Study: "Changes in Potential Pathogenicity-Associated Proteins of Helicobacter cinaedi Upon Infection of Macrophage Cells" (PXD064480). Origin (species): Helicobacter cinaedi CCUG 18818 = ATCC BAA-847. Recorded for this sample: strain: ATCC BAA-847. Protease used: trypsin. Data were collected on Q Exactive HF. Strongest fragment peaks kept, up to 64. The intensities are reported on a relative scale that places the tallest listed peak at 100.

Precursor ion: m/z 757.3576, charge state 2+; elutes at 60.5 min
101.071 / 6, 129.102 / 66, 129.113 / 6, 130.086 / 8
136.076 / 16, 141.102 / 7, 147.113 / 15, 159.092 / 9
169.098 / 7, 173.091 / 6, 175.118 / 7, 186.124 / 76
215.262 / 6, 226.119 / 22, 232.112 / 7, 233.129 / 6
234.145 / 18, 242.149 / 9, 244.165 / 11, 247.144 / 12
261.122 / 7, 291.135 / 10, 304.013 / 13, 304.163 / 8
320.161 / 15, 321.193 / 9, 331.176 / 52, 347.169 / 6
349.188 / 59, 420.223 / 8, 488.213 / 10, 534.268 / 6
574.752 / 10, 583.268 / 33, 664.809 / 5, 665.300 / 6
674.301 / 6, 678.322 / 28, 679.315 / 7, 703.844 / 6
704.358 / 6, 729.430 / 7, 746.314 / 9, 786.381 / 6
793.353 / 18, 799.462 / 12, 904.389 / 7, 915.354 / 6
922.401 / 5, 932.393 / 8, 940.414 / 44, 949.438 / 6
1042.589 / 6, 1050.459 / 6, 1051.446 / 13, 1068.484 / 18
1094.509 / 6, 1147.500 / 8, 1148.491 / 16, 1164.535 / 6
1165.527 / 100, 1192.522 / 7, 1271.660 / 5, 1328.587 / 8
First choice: GKYPQFDGSNWSK - firm, 99%
Molecular formula: C69H96N18O21
Calculated mass: 1512.6997 Da
Cleavages seen: 10 of 12
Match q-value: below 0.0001
Measured neutral mass: 1512.701 Da
Residues whose order the peaks leave open: G1-K2, G8-S9
Ion assignments:
101.071 / 6 imm(Q), 129.102 / 66 y_1-H2O, 129.113 / 6 ?, 130.086 / 8 y_1-NH3
136.076 / 16 imm(Y), 141.102 / 7 ?, 147.113 / 15 y_1, 159.092 / 9 imm(W)
169.098 / 7 b_2-NH3, 173.091 / 6 ?, 175.118 / 7 ?, 186.124 / 76 b_2
215.262 / 6 ?, 226.119 / 22 int PQ, 232.112 / 7 ?, 233.129 / 6 int YP-CO
234.145 / 18 y_2, 242.149 / 9 ?, 244.165 / 11 ?, 247.144 / 12 ?
261.122 / 7 int YP, 291.135 / 10 ?, 304.013 / 13 ?, 304.163 / 8 ?
320.161 / 15 ?, 321.193 / 9 a_3, 331.176 / 52 b_3-H2O, 347.169 / 6 ?
349.188 / 59 b_3, 420.223 / 8 y_3, 488.213 / 10 int PQFD, 534.268 / 6 y_4
574.752 / 10 y_10-NH3++, 583.268 / 33 y_10++, 664.809 / 5 y_11++, 665.300 / 6 ?
674.301 / 6 ?, 678.322 / 28 y_6, 679.315 / 7 ?, 703.844 / 6 ?
704.358 / 6 ?, 729.430 / 7 ?, 746.314 / 9 ?, 786.381 / 6 ?
793.353 / 18 y_7, 799.462 / 12 ?, 904.389 / 7 ?, 915.354 / 6 ?
922.401 / 5 y_8-H2O, 932.393 / 8 ?, 940.414 / 44 y_8, 949.438 / 6 ?
1042.589 / 6 ?, 1050.459 / 6 y_9-H2O, 1051.446 / 13 y_9-NH3, 1068.484 / 18 y_9
1094.509 / 6 b_10, 1147.500 / 8 y_10-H2O, 1148.491 / 16 y_10-NH3, 1164.535 / 6 ?
1165.527 / 100 y_10, 1192.522 / 7 ?, 1271.660 / 5 ?, 1328.587 / 8 y_11